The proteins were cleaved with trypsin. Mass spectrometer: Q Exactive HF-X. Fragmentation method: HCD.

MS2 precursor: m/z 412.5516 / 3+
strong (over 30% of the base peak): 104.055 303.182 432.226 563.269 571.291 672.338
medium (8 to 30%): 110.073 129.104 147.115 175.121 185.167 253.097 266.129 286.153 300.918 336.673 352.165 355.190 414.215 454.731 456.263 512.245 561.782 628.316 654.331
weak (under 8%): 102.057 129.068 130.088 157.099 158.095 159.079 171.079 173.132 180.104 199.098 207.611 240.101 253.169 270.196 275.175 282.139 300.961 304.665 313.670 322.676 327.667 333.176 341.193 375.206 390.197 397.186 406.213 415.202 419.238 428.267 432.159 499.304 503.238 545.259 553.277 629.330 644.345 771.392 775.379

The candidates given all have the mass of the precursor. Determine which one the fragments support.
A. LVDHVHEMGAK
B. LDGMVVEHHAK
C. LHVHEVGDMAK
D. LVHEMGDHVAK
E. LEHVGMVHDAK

LVDHVHEMGAK, option A.

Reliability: 99%
What each peak is:
| m/z | ion |
|---|---|
| 104.055 | imm M |
| 129.104 | y1-H2O |
| 185.167 | a2 |
| 512.245 | y9++ |
| 110.073 | imm H |
| 561.782 | y10++ |
| 454.731 | y8++ |
| 147.115 | y1 |
| 352.165 | int(VDH) |
| 275.175 | y3 |
| 130.088 | y1-NH3 |
| 102.057 | imm E |
| 771.392 | y7 |
| 406.213 | y4 |
| 503.238 | y9-H2O++ |
| 545.259 | b10++ |
Likely also present: LRGEDTMEQR (3+), giving y1 175.121, b2 270.196, y2 303.182, y3 432.226, b4 456.263, y4 563.269, b5 571.291, b6 672.338